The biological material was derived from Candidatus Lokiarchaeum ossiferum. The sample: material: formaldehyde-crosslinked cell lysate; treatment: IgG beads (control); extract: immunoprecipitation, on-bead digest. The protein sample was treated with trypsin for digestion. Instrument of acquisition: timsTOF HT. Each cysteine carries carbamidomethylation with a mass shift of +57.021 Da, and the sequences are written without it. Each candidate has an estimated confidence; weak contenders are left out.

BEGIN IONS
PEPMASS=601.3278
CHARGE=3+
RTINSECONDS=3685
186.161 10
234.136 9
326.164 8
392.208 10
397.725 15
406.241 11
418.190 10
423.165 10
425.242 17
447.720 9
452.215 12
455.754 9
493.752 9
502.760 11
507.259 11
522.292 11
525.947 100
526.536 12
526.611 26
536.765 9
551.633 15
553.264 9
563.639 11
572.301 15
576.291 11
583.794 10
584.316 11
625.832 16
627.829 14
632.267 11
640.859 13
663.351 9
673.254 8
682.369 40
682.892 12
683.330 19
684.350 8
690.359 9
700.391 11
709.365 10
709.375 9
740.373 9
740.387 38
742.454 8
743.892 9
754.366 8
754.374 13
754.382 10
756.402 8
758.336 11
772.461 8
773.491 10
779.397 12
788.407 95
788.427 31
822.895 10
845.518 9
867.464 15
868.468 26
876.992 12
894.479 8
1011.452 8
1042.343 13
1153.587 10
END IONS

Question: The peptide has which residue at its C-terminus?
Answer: K (lysine).

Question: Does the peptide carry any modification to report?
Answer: No, none to report.

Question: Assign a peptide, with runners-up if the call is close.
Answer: ILPDIVFHLAGFSSASK
Match probability: 0.99

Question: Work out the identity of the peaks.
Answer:
ion	m/z
y4	392.208
y10-H2O^2	493.752
y10^2	502.760
y16^3	563.639
int PDIVF	572.301
y11^2	576.291
y12^2	625.832
y13^2	682.369
y7	683.330
int PDIVFH	709.365
y8	754.374
y15-H2O^2	779.397
y15^2	788.407
y9	867.464